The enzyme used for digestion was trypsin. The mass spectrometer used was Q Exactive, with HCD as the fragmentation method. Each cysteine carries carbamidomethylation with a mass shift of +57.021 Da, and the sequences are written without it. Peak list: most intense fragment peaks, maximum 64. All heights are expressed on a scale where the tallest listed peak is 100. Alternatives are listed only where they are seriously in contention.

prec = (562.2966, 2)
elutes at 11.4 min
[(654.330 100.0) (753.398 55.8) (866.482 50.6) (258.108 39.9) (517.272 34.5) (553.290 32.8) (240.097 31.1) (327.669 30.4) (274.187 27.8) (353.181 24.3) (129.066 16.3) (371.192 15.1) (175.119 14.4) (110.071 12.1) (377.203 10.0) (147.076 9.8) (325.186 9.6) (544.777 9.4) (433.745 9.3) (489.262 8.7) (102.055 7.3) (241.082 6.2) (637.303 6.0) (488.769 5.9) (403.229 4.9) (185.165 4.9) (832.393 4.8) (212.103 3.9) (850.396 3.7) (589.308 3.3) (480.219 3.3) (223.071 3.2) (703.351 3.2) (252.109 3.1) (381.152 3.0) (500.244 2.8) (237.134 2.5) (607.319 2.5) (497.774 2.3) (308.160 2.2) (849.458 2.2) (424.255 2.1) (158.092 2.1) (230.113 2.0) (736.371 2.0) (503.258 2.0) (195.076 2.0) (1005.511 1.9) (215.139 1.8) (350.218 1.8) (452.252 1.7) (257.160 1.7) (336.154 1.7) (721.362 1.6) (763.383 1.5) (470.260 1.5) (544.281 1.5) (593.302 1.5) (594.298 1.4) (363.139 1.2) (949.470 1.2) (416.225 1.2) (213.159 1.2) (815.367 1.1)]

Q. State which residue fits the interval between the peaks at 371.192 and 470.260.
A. Gap of 99.068 observed, consistent with residue mass 99.068 for valine (V).

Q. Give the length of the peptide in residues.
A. It has 9 residues.

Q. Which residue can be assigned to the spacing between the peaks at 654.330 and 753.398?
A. A residue mass of 99.068, that of valine (V), matches the observed gap of 99.068.

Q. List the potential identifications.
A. EQLVHNEVR (confidence 99%)

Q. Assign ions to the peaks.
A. a1 = 102.055 | imm. H = 110.071 | y1-NH3 = 158.092 | y1 = 175.119 | internal LV-CO = 185.165 | internal LV = 213.159 | a2 = 230.113 | internal VH = 237.134 | b2-H2O = 240.097 | b2-NH3 = 241.082 | internal HN = 252.109 | y2-NH3 = 257.160 | b2 = 258.108 | y2 = 274.187 | y5^2 = 327.669 | internal LVH = 350.218 | b3-H2O = 353.181 | internal HNE-H2O = 363.139 | b3 = 371.192 | y6^2 = 377.203 | internal HNE = 381.152 | y3 = 403.229 | y7^2 = 433.745 | b4-H2O = 452.252 | b4 = 470.260 | internal VHNE = 480.219 | y8-H2O^2 = 488.769 | y8-NH3^2 = 489.262 | y8^2 = 497.774 | y4-NH3 = 500.244 | y4 = 517.272 | precursor-H2O^2 = 553.290 | b5-H2O = 589.308 | b5 = 607.319 | y5-NH3 = 637.303 | y5 = 654.330 | b6-H2O = 703.351 | b6 = 721.362 | y6-NH3 = 736.371 | y6 = 753.398 | b7-H2O = 832.393 | y7-NH3 = 849.458 | b7 = 850.396 | y7 = 866.482 | b8 = 949.470

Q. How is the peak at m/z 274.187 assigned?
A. The ion at m/z 274.187 is y2, corresponding to the last 2 residues (VR), charge 1+.

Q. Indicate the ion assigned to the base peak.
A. Identity of m/z 654.330: y5 - the last 5 residues (HNEVR), charge 1+.